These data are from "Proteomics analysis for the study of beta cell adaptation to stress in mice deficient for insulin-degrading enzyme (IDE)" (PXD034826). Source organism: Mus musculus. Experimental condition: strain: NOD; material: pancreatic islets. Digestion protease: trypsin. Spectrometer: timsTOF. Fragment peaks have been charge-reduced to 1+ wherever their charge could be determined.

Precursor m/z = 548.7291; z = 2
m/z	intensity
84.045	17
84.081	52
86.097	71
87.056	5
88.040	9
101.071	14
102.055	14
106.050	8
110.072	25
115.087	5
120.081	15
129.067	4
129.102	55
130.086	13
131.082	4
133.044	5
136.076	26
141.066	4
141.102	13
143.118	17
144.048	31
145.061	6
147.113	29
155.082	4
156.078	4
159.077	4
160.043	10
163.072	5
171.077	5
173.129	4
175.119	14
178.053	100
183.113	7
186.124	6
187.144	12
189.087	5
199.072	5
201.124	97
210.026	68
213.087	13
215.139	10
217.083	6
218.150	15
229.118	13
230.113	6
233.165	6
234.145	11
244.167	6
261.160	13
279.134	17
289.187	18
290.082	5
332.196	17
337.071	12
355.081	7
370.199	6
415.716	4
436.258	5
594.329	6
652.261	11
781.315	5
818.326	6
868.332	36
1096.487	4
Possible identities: {"DLSEC(cam)EESK": 0.99}
Mods: carbamidomethylation on C5
Matched intensity: 41%
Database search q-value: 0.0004
From protein: Glucagon-like peptide 1 receptor (Glp1r, O35659)
Residues: 122-130
Observed mass: 1095.444 Da
Fragment assignments:
m/z 84.045: imm. E-H2O
m/z 84.081: imm. K-NH3
m/z 86.097: imm. L/I
m/z 88.040: a1
m/z 102.055: imm. E
m/z 129.102: y1-H2O
m/z 130.086: y1-NH3
m/z 133.044: imm. C(cam)
m/z 147.113: y1
m/z 201.124: a2
m/z 229.118: b2
m/z 234.145: y2
m/z 652.261: y5
m/z 868.332: y7